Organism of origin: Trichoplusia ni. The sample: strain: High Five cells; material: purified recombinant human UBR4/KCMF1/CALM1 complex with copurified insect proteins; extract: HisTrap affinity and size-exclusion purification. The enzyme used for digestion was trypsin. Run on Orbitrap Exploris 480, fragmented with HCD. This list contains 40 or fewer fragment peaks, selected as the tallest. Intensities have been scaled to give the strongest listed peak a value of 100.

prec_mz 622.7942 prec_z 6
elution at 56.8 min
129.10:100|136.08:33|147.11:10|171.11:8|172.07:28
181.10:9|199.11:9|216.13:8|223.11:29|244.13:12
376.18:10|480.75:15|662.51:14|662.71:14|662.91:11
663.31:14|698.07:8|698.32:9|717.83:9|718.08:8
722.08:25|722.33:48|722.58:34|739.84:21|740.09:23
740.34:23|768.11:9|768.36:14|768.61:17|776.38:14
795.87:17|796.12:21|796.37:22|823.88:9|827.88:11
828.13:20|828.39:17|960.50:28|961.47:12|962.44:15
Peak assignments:
y1 +K: 147.11
y3 +ND: 376.18
y24³⁺: 962.44
b2 +(+57.02)-VS: 244.13
b5 +YQQ: 663.31
a1: 129.10
a2: 216.13
Imm-Y: 136.08
Proposed peptide: (+57.02)-VSYQQIAPHMTRQFQSRC(+57.02)PTC(+57.02)HGQGETINDK 35%
Neutral mass: 3730.722 Da